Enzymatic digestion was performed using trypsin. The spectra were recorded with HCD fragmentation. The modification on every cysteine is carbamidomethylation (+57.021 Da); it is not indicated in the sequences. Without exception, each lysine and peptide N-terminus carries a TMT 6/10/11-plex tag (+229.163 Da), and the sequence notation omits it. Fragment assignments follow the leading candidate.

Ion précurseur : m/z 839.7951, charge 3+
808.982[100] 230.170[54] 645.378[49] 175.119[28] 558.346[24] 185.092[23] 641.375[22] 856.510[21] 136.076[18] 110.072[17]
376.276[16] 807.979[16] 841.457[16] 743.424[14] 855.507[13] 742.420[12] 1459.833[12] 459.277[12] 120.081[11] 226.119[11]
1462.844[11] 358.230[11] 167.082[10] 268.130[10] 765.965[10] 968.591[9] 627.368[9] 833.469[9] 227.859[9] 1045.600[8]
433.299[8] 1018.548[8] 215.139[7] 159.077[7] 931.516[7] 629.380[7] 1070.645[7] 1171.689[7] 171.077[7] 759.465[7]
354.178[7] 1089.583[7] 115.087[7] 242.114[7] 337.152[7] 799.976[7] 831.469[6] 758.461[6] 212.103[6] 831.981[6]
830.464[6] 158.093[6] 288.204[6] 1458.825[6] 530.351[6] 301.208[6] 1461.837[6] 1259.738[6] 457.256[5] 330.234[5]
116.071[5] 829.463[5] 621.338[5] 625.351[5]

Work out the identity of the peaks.
y1 +R	175.119
y2 +L	288.204
y5 +PQQ	641.375
y7 +LT	855.507
y8 +L	968.591
b1 +A	301.208
b3 +TG	459.277
b4 +V	558.346
b5 +S	645.378
b7 +PS	829.463
y1-17	158.093
b5-18	627.368
a4	530.351
PQQ internal	354.178
intact tag	230.170

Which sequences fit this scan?
ATGVSPSTSAGTTTTLLTPQQLR
Certainty: 0.99
Other candidates: none found

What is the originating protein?
Negative elongation factor A (Nelf-A, Q86NP2), residues 525 to 547.

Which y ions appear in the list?
y1, y2, y5, y7 and y8.

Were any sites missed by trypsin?
No missed cleavages.

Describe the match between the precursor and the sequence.
Computed m/z 839.7956, giving -0.6 ppm error.